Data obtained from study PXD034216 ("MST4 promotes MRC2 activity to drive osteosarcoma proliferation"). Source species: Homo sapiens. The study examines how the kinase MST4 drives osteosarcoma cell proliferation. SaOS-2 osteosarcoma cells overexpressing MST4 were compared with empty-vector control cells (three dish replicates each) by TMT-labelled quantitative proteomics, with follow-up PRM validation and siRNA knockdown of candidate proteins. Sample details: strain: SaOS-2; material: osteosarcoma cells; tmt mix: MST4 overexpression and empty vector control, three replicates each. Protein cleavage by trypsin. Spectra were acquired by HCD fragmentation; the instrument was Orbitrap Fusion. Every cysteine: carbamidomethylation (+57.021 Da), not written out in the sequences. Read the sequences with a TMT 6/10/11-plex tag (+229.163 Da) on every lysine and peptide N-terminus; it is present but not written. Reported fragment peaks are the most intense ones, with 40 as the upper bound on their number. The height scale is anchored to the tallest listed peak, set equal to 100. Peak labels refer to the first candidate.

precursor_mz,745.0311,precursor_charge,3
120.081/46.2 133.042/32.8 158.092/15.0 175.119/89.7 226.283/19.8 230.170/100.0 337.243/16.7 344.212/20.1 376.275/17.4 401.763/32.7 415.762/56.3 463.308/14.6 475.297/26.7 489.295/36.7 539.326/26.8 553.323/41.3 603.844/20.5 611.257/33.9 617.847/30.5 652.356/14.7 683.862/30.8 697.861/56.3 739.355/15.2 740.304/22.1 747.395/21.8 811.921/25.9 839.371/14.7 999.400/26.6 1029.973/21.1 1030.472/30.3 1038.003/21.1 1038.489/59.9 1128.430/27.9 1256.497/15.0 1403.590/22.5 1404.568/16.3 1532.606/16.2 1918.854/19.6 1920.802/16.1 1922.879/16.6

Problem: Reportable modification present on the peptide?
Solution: Nope.

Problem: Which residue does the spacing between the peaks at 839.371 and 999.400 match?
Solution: Here the gap is 160.029, a match for cysteine (C) with carbamidomethylation with its residue mass of 160.031.

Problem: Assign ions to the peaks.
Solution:
m/z 175.119: y1 +R
m/z 611.257: y4 +CFE
m/z 740.304: y5 +E
m/z 839.371: y6 +V
m/z 999.400: y7 +C
m/z 1128.430: y8 +E
m/z 1256.497: y9 +Q
m/z 1403.590: y10 +F
m/z 1532.606: y11 +E
m/z 344.212: b1 +N
m/z 415.762: b3 2+ +KE
m/z 489.295: b4 2+ +F
m/z 553.323: b5 2+ +Q
m/z 617.847: b6 2+ +E
m/z 697.861: b7 2+ +C
m/z 747.395: b8 2+ +V
m/z 811.921: b9 2+ +E
m/z 1029.973: b12 2+ +CFE
m/z 158.092: y1-NH3
m/z 739.355: precursor-NH3 3+
m/z 120.081: imm. F
m/z 133.042: imm. C(cam)
m/z 230.170: cleaved tag
m/z 1030.472: b12 2+ M+1

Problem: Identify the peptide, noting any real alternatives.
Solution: NKEFQECVECFER
Match confidence: 99%
Competing matches: nothing close

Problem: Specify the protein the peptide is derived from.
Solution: Tetratricopeptide repeat protein 27 (TTC27, Q6P3X3), residues 540 to 552.